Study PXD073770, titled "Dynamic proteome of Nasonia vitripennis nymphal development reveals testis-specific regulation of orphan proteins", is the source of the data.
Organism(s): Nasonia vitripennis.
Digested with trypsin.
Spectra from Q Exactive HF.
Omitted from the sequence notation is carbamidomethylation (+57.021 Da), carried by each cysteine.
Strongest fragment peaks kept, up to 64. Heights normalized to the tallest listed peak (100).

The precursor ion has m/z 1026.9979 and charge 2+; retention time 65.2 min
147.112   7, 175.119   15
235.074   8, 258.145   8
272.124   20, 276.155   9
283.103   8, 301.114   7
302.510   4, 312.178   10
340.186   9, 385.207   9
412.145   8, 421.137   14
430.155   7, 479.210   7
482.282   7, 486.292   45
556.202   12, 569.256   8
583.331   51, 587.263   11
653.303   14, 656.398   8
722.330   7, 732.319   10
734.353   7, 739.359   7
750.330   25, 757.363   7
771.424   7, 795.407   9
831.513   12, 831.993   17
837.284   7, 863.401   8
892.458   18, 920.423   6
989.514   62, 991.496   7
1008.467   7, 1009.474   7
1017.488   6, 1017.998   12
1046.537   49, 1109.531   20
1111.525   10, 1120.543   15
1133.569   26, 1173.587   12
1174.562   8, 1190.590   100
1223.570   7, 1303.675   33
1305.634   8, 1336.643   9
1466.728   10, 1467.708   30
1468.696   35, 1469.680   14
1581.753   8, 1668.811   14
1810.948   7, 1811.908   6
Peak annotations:
mz,ion
175.119,y1
258.145,internal IGS
272.124,b3
312.178,y2
385.207,b4
479.210,internal LSDY
482.282,y4
569.256,b6-18
583.331,y5
587.263,b6
722.330,a7
732.319,b7-18
750.330,b7
795.407,y7
892.458,y8
920.423,b9
989.514,y9
1017.998,precursor-18(2+)
1046.537,y10
1133.569,y11
1190.590,y12
1303.675,y13
1466.728,y14
1581.753,y15
1668.811,y16
Rank 1: GDVLSDYIGSGPPPDTGLHR [fairly confident]
Elemental formula: C89H137N25O31
Calculated mass: 2051.9912 Da
Intensity explained: 55%
Bond coverage: 15 of 19
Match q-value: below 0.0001
Neutral mass: 2051.981 Da
Stretches of unproven order: G1-V3, P14-D15, G17-L18